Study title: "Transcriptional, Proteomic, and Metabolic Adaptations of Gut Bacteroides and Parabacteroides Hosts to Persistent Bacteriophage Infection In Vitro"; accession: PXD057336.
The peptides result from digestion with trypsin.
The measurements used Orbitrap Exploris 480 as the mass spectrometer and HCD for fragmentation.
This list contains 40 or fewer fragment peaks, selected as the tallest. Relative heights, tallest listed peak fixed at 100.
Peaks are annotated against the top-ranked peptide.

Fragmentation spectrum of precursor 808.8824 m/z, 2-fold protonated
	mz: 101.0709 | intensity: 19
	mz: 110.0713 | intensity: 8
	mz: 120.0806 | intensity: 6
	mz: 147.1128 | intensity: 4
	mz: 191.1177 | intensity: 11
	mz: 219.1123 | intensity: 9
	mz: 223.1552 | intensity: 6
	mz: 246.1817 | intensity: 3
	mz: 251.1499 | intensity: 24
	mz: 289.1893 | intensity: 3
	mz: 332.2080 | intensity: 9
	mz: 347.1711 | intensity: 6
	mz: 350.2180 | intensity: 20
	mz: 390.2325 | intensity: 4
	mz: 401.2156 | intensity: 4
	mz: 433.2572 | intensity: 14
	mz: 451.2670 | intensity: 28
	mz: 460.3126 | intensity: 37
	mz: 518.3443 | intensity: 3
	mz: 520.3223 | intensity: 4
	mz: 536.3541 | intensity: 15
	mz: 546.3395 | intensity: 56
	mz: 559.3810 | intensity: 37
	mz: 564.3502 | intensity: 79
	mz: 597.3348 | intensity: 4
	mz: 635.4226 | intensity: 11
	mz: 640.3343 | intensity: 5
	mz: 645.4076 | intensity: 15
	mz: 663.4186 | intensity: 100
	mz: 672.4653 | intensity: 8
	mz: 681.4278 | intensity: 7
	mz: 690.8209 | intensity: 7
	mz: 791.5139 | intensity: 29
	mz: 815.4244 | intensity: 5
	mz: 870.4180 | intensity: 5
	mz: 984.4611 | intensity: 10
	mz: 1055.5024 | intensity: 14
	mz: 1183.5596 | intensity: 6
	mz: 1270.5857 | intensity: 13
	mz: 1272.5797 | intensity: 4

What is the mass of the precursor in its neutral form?
Neutral mass: 1615.750 Da; formula: (m/z − 1.00728) × 2.

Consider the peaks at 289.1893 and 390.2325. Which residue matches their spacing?
Subtraction gives 101.0432, which matches the residue mass of threonine (T) (101.0477).

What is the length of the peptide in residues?
15 residues long.

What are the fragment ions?
mz,ion
147.1128,y1
289.1893,y3
390.2325,y4
640.3343,y6
870.4180,y8
984.4611,y9
1055.5024,y10
1183.5596,y11
1270.5857,y12
219.1123,b2
347.1711,b3
690.8209,y13-H2O^2
191.1177,a2
101.0709,imm. Q
120.0806,imm. F

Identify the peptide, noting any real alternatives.
AFQSQANTESYTAAK (99%)

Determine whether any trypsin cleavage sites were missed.
No missed cleavages.

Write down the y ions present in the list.
y1, y3, y4, y6, y8, y9, y10, y11 and y12.

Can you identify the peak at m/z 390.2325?
At m/z 390.2325 the ion is y4, which denotes the last 4 residues (TAAK), charge 1+.

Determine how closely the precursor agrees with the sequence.
The error is +1.5 ppm relative to the theoretical m/z of 808.8812.